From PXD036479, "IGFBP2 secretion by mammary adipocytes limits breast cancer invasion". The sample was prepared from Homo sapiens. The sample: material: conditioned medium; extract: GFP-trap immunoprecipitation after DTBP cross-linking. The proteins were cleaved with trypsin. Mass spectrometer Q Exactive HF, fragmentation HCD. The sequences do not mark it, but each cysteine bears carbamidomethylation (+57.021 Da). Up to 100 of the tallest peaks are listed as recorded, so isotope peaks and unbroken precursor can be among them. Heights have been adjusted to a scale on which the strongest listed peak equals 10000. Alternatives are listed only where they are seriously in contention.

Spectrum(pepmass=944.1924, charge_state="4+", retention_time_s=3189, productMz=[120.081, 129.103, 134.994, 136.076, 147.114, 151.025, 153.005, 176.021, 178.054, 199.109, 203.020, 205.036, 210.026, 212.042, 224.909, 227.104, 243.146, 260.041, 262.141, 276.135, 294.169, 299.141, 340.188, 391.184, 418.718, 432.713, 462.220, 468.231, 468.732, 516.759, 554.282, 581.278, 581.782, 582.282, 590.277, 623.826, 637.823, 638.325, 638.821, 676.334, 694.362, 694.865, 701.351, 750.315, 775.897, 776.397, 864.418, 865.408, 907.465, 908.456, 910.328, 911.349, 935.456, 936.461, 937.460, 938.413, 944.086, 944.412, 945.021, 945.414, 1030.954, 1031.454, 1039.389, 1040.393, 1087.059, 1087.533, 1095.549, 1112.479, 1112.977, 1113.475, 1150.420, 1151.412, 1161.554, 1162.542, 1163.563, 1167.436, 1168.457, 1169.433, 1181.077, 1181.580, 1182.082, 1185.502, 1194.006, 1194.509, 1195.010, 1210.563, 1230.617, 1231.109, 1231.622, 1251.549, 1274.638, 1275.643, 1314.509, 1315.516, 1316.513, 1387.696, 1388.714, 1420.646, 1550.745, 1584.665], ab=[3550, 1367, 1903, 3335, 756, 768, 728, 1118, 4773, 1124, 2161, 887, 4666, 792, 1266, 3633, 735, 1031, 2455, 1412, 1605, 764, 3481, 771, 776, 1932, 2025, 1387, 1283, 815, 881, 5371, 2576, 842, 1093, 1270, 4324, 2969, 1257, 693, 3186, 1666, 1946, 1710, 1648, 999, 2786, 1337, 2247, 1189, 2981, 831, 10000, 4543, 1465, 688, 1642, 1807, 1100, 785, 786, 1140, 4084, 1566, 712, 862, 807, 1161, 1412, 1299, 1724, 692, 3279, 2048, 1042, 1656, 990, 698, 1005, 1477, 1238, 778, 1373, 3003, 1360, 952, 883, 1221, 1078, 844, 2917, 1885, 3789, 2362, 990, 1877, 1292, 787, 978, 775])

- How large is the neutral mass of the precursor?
  It comes to 3772.740 Da, via (m/z − 1.00728) × 4.

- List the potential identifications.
  RHPYFYAPELLYYANKYNGVFQECCQAEDK, 0.90

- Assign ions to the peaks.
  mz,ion
120.081,immonium F
129.103,y1-H2O
136.076,immonium Y
147.114,y1
199.109,internal-PE-CO
227.104,internal-PE
243.146,internal-NK
262.141,y2
276.135,internal-FQ
294.169,b2
340.188,internal-PEL
391.184,y3
432.713,b6++
462.220,y4
468.231,b7++
468.732,b7++ isotope
516.759,b8++
554.282,b4
581.278,b9++
581.782,b9++ isotope
582.282,b9++ 2nd isotope
590.277,y5
637.823,b10++
638.325,b10++ isotope
638.821,b10++ 2nd isotope
694.362,b11++
694.865,b11++ isotope
701.351,b5
750.315,y6
775.897,b12++
776.397,b12++ isotope
864.418,b6
907.465,a7
910.328,y7
935.456,b7
936.461,b7 isotope
937.460,b7 2nd isotope
938.413,y15++
1030.954,y17++
1031.454,y17++ isotope
1039.389,y8
1040.393,y8 isotope
1095.549,b17++
1112.479,y18++
1112.977,y18++ isotope
1113.475,y18++ 2nd isotope
1150.420,y9-NH3
1161.554,b9
1167.436,y9
1181.077,b19++
1181.580,b19++ isotope
1182.082,b19++ 2nd isotope
1185.502,y19-NH3++
1194.006,y19++
1194.509,y19++ isotope
1195.010,y19++ 2nd isotope
1230.617,b20++
1231.109,b20++ isotope
1231.622,b20++ 2nd isotope
1274.638,b10
1275.643,b10 isotope
1314.509,y10
1315.516,y10 isotope
1316.513,y10 2nd isotope
1584.665,y13

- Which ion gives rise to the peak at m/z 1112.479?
  At m/z 1112.479 the ion is y18++, which denotes the last 18 residues (YANKYNGVFQECCQAEDK), charge 2+.